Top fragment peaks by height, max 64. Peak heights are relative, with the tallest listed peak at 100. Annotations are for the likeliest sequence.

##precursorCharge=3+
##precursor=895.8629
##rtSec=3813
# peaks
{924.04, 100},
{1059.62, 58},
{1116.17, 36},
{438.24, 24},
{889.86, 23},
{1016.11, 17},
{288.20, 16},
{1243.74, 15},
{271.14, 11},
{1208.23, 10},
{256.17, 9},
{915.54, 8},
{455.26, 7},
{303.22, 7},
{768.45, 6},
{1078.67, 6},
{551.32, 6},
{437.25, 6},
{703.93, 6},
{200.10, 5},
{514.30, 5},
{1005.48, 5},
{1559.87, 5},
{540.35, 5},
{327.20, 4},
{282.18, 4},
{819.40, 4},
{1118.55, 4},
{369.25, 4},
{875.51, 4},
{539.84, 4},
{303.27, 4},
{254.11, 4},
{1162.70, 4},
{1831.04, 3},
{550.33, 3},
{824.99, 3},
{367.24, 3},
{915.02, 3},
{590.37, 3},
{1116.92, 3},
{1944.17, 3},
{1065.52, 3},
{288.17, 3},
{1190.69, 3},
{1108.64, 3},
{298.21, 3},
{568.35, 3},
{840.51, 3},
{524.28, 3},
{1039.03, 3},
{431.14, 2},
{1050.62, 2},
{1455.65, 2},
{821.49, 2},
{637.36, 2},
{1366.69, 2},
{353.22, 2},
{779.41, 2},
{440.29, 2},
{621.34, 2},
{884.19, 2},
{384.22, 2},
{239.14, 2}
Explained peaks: 288.20 = y2+ +IR; 514.30 = y4+ +PE; 1078.67 = y9+; 539.84 = y9++; 590.37 = y10++ +T; 703.93 = y12++ +NL; 768.45 = y13++ +E; 824.99 = y14++ +L; 875.51 = y15++ +T; 924.04 = y16++ +P; 1016.11 = y17++ +K(prop); 1059.62 = y18++ +S; 1116.17 = y19++ +L; 1208.23 = y20++ +K(prop); 1243.74 = y21++ +A; 200.10 = b2+ +QA; 271.14 = b3+ +A; 455.26 = b4+ +K(prop); 568.35 = b5+ +L; 1162.70 = y10-NH3+; 915.02 = y16-H2O++; 915.54 = y16-NH3++; 1050.62 = y18-H2O++; 254.11 = b3-NH3+; 437.25 = b4-H2O+; 438.24 = b4-NH3+; 550.33 = b5-H2O+; 551.32 = b5-NH3+; 637.36 = b6-H2O+; 821.49 = b7-H2O+; 1190.69 = b21-H2O++; 889.86 = precursor-H2O+++; 256.17 = int(AK(prop)); 282.18 = int(K(prop)P); 298.21 = int(K(prop)L); 327.20 = int(AAK(prop)); 369.25 = int(AK(prop)L); 440.29 = int(AAK(prop)L); 540.35 = y9++ M+1
Proposed peptide: QAAK(prop)LSK(prop)PTLENLTPVVLRPEIR (0.90)
Calculated mass: 2684.5589 Da | Mass error: +3.0 ppm | Matched intensity: 85% | Backbone bonds with an ion: 14 of 22 | From protein: Caspase-9 (CASP9, P55211) | Organism: Homo sapiens | Neutral mass: 2684.567 Da

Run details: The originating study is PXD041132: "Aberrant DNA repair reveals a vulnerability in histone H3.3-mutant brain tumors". The sample was sourced from Homo sapiens. Experimental condition: strain: U2OS; material: cells (histone gel bands from total extract). Proteins were cut into peptides with trypsin. Acquisition details: instrument Q Exactive HF, fragmentation HCD.